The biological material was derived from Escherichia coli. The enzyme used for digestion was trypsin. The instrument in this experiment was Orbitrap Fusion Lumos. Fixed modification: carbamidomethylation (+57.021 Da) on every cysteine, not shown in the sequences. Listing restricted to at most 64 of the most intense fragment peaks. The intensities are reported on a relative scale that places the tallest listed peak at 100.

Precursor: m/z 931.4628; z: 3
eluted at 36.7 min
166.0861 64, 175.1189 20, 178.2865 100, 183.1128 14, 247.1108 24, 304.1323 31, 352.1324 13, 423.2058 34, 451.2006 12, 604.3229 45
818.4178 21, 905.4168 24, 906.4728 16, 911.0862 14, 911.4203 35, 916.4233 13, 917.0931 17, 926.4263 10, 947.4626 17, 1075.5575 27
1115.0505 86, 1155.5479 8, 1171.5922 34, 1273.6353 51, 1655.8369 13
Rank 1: VM[+15.9949]GFIGGTSDRPAPISDKEVDAIMNR (0.90)
Modifications: oxidation on M2
Elemental formula: C118H194N34O40S2
Calculated monoisotopic mass: 2791.3633 Da
Cleavages seen: 11 of 25
From protein: Transcription termination/antitermination protein NusG (nusG, P0AFG1)
Location: 89-114
Organism: Escherichia coli
Measured neutral mass: 2791.367 Da
Order taken from the database: V1-M2, G6-D10, P12-D17, V20-D21, A22-N25
What each peak is:
- y1, 175.1189
- b2-CH4SO, 183.1128
- b2, 247.1108
- b3, 304.1323
- internal-M[+15.9949]GF, 352.1324
- a4, 423.2058
- b4, 451.2006
- y5, 604.3229
- y7, 818.4178
- y16++, 906.4728
- y8, 947.4626
- y9, 1075.5575
- y21++, 1115.0505
- y22++, 1171.5922
- y24++, 1273.6353
- y15, 1655.8369